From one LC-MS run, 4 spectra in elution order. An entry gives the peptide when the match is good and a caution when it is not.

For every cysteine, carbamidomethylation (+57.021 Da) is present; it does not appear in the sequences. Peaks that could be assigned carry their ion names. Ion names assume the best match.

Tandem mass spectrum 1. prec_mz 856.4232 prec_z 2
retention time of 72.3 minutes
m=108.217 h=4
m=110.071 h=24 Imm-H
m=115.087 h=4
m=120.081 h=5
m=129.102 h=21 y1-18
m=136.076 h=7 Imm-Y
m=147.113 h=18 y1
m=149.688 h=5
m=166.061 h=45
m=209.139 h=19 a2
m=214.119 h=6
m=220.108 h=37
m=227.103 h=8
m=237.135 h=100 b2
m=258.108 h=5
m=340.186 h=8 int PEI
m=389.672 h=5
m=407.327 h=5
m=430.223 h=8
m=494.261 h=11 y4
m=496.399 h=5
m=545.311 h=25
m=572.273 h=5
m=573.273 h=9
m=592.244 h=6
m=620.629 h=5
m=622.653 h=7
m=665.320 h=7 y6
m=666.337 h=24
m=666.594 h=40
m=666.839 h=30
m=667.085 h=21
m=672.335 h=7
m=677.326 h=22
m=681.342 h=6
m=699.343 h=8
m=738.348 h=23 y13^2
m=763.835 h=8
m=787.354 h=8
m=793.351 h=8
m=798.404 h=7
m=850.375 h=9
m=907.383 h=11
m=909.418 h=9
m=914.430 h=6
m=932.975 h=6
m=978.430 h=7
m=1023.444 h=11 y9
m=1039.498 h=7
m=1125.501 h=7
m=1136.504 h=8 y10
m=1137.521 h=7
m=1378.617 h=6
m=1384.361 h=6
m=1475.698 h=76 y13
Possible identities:
1. VHPEIINEN(deam)GNPSYK (0.75)
2. VHPEIIN(deam)ENGNPSYK (0.15)

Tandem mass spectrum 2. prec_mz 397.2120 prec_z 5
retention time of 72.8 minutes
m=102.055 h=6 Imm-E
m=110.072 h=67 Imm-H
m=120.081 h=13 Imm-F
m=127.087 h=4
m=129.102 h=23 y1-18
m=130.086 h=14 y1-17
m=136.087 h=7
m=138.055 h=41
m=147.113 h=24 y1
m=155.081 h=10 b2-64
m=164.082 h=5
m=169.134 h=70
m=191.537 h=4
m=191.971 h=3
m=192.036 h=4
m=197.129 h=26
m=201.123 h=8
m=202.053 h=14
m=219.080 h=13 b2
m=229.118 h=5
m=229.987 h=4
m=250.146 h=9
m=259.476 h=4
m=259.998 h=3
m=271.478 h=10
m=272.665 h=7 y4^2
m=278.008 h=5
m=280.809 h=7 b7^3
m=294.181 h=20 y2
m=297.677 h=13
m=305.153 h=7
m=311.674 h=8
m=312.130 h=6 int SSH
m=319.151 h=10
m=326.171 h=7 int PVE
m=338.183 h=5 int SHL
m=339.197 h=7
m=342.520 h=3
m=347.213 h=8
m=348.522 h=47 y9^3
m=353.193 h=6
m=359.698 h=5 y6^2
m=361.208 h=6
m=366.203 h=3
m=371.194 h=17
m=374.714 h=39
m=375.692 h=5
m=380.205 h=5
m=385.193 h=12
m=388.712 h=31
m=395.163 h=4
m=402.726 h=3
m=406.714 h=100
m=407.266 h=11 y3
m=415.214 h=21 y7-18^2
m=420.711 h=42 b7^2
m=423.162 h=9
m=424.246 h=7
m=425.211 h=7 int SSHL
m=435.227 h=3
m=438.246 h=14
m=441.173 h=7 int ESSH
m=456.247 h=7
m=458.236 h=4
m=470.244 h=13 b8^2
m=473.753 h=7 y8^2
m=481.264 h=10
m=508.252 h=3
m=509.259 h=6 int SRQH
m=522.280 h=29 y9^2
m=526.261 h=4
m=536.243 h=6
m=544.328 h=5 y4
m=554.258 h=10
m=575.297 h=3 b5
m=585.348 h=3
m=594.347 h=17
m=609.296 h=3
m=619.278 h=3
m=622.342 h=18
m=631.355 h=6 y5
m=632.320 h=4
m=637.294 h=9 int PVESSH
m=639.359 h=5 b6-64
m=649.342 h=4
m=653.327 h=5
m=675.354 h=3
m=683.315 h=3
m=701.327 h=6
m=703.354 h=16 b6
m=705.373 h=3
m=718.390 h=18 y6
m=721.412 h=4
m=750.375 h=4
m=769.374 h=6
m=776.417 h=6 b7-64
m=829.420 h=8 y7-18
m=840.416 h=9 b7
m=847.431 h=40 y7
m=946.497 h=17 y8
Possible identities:
1. AM(ox)LSRQHVPVESSHLFK (0.99)

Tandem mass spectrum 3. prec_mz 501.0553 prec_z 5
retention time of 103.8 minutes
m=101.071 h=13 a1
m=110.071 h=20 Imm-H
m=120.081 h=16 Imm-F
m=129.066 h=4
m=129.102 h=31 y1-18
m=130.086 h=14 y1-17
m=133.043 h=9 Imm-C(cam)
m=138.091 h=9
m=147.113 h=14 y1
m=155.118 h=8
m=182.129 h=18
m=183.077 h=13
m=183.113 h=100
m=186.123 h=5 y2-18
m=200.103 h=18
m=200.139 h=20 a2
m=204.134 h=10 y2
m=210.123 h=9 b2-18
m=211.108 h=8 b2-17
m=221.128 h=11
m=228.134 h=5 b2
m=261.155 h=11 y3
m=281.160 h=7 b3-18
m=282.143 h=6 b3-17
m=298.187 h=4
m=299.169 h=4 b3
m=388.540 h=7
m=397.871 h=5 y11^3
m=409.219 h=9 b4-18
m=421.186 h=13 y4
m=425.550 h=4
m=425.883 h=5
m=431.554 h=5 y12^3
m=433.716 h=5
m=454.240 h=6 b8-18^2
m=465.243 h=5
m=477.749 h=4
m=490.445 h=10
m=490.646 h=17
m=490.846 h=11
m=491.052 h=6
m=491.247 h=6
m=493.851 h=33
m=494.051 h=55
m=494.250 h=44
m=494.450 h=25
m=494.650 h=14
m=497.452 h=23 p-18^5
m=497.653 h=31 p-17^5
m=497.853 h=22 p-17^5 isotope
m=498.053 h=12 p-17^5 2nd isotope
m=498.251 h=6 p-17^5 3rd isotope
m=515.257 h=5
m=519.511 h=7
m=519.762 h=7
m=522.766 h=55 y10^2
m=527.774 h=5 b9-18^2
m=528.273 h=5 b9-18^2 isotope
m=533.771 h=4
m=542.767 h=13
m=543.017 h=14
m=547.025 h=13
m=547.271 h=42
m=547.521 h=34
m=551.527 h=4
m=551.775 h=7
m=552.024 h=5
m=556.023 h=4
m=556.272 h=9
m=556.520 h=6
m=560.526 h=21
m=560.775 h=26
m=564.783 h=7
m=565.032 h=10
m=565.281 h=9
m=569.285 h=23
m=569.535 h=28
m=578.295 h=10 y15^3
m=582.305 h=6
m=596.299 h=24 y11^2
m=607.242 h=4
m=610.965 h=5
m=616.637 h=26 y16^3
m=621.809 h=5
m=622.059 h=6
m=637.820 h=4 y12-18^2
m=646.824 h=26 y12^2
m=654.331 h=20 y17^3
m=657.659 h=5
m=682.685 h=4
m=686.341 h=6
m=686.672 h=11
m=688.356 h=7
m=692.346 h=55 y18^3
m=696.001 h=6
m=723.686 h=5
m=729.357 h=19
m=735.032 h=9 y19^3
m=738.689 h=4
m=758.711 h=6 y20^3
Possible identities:
1. QVAQNLDRFHTFPRLAGECGGK (0.99)

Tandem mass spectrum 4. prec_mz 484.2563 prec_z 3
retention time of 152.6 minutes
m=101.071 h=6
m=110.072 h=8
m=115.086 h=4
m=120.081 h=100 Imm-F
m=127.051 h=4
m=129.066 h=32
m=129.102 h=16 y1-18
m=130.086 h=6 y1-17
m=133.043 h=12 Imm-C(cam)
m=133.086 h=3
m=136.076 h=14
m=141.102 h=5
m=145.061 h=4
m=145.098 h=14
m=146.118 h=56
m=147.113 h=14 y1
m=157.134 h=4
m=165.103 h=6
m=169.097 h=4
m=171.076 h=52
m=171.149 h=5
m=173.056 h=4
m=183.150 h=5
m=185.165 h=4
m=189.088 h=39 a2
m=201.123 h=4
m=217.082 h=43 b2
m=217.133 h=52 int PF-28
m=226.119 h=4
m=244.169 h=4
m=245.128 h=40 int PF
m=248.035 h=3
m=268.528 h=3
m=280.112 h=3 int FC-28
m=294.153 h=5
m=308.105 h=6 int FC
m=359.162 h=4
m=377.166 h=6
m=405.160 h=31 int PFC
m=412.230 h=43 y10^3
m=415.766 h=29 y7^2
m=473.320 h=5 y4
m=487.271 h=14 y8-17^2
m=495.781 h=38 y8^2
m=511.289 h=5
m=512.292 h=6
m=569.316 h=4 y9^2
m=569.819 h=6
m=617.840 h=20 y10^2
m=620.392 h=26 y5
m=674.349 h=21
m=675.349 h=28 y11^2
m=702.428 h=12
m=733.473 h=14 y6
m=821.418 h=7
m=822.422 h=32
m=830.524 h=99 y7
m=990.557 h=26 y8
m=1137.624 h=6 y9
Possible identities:
1. TDPFCPIFRLGK (0.99)

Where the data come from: The sample was prepared from Homo sapiens. Experimental condition: method: Q Exactive, LC-MS/MS. The digestion used trypsin. Fragmentation = HCD.